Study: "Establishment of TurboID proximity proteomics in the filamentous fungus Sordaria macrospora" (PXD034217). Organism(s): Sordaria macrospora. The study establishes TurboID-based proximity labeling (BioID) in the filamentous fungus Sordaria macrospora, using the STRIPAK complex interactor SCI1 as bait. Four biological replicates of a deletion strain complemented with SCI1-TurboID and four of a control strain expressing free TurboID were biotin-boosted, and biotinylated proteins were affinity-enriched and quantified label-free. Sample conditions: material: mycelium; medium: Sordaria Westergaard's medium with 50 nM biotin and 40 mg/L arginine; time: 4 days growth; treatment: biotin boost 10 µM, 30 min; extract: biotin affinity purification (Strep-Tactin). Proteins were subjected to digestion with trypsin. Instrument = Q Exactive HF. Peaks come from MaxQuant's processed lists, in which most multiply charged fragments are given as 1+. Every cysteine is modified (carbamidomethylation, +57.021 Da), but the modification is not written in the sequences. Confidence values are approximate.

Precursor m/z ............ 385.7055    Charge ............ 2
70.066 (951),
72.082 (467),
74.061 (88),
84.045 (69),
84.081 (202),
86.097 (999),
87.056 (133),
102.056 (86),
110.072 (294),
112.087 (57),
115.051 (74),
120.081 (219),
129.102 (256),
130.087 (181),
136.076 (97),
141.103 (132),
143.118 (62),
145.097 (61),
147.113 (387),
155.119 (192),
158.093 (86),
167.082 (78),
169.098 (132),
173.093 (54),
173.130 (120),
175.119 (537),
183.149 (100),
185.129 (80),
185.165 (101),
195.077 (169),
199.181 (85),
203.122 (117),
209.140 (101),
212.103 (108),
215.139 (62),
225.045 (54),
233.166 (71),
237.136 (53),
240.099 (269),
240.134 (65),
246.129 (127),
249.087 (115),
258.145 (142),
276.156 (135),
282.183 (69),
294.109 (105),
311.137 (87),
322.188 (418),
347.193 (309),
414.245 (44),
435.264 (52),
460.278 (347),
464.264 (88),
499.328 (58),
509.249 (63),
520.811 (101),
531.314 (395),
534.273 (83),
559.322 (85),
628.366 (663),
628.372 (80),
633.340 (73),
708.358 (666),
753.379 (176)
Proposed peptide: [+27.9949]-NPALAEK
Reliability: moderate, 80%
Measured neutral mass: 769.396 Da
Assigned peaks:
| m/z | ion |
|---|---|
| 86.10 | imm(L/I) |
| 70.07 | imm(P) |
| 628.37 | y6 |
| 531.31 | y5 |
| 147.11 | y1 |
| 460.28 | y4 |
| 347.19 | y3 |
| 240.10 | b2 |
| 129.10 | y1-H2O |
| 84.08 | imm(K-NH3) |
| 130.09 | y1-NH3 |
| 258.15 | y2-H2O |
| 276.16 | y2 |
| 87.06 | imm(N) |
| 169.10 | PA internal |
| 141.10 | PA-CO internal |
| 212.10 | a2 |
| 294.11 | b3-NH3 |
| 311.14 | b3 |
| 102.06 | imm(E) |
| 185.13 | AL internal |
| 115.05 | a1 |
| 282.18 | PAL internal |
| 84.05 | imm(E-H2O) |